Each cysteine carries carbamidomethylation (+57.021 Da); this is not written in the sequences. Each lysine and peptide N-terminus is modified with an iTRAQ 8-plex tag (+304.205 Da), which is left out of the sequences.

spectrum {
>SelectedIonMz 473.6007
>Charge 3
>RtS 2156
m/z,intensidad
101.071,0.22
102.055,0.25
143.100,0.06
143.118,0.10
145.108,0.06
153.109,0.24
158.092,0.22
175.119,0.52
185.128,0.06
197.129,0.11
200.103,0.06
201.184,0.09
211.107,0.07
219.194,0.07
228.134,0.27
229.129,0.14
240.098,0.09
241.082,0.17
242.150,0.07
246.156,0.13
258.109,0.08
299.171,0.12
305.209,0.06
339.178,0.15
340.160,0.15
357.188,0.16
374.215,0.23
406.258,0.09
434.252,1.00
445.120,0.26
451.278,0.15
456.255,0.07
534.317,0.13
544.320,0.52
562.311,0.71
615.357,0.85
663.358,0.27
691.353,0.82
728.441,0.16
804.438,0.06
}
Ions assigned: y1 (175.119) | y2 (246.156) | y3 (374.215) | y5 (544.320) | y6 (615.357) | y7 (728.441) | b1 (434.252) | b2 (562.311) | b3 (691.353) | b4 (804.438) | y1-NH3 (158.092) | y2-NH3 (229.129) | y3-NH3 (357.188) | y4-NH3 (456.255) | a1 (406.258) | a2 (534.317) | a3 (663.358) | int IA (185.128) | int QA (200.103) | int VQ (228.134) | int QE-H2O (240.098) | int AAV (242.150) | int QE (258.109) | int AVQ (299.171) | imm. Q (101.071) | imm. E (102.055) | cleaved tag (305.209)
Best hit: EQEIAAVQAR - 0.99
Modified residues: only the fixed ones
Precursor mass error: -2.1 ppm
Intensity explained: 82%
Cleavages seen: 8 of 9
Protein: Ribosome-binding protein 1 (Rrbp1, F1M853)
Stretches of unproven order: A6-V7

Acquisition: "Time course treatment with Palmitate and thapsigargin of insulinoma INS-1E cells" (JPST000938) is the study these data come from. Biological source: Rattus rattus. Experimental condition: material: INS-1E insulinoma cells; strain: INS-1E. The digestion used trypsin. Mass spectrometer: LTQ Orbitrap Velos. Fragmentation method: HCD.